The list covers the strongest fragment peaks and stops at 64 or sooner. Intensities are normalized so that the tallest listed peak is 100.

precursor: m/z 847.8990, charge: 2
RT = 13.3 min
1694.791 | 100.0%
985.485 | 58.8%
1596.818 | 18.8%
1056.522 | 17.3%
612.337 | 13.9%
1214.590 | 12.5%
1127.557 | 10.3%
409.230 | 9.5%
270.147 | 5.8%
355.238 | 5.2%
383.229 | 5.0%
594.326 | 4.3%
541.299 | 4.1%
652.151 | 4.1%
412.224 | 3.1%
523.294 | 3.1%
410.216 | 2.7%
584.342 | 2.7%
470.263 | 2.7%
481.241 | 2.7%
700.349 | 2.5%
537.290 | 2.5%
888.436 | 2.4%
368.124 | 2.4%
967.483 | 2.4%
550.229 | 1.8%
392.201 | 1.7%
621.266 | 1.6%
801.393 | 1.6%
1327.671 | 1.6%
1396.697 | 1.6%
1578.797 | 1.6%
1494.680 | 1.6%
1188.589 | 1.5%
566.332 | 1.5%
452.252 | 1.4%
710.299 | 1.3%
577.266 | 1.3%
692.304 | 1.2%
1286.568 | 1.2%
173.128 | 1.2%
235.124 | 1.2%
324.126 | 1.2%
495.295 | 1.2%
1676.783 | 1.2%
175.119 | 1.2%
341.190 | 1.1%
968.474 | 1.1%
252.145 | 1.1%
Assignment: SIS(ph)LSAAPSTYQPHR
Assignment confidence: 70%
Close rivals: S(ph)ISLSAAPSTYQPHR, 25%
Measured neutral mass: 1693.783 Da
Identified fragments, taking the likeliest candidate:
* 173.13 = a(2)
* 175.12 = y(1)
* 270.15 = b(3)-H3PO4
* 368.12 = b(3)
* 383.23 = b(4)-H3PO4
* 392.20 = y(3)-NH3
* 409.23 = y(3)
* 470.26 = b(5)-H3PO4
* 537.29 = y(4)
* 541.30 = b(6)-H3PO4
* 550.23 = b(5)-H2O
* 612.34 = b(7)-H3PO4
* 621.27 = b(6)-H2O
* 692.30 = b(7)-H2O
* 700.35 = y(5)
* 801.39 = y(6)
* 888.44 = y(7)
* 967.48 = y(8)-H2O
* 985.49 = y(8)
* 1056.52 = y(9)
* 1127.56 = y(10)
* 1188.59 = b(12)-H3PO4
* 1214.59 = y(11)
* 1286.57 = b(12)
* 1327.67 = y(12)
* 1396.70 = y(13)-H3PO4
* 1494.68 = y(13)
* 1694.79 = p

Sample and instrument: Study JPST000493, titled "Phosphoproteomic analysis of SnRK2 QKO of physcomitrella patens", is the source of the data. The sample: organism: Physcomitrella patens. Digestion: trypsin. Measurements were performed with TripleTOF 5600 as the instrument.